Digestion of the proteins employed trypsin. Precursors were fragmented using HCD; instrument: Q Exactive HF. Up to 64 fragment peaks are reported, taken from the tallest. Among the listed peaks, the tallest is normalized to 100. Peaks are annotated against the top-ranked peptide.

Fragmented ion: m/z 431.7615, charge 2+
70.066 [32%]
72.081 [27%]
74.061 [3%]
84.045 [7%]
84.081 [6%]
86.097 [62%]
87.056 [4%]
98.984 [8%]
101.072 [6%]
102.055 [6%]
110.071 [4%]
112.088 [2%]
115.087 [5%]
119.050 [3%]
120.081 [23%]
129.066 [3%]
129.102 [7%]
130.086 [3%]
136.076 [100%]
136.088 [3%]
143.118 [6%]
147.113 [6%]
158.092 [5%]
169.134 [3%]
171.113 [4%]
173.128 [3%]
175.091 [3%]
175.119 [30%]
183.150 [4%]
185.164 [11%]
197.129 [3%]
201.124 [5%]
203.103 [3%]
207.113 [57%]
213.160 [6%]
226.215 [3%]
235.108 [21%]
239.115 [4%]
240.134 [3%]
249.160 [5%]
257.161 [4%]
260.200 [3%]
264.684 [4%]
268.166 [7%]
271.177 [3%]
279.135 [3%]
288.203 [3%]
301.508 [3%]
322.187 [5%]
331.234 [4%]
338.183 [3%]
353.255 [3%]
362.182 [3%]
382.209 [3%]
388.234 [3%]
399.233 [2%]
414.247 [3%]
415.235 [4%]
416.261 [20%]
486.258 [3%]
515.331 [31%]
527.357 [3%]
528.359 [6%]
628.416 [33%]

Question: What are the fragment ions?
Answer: 175.119 = y1, 288.203 = y2, 416.261 = y3, 515.331 = y4, 628.416 = y5, 235.108 = b2, 158.092 = y1-17, 271.177 = y2-17, 399.233 = y3-17, 207.113 = a2, 185.164 = int(LV-28), 213.160 = int(LV), 72.081 = immonium V, 84.045 = immonium Q-17, 86.097 = immonium L/I, 101.072 = immonium Q, 112.088 = immonium R-17, 136.076 = immonium Y

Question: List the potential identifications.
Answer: AYLVQLR
Confidence in the match: secure
Alternative assignments: none in contention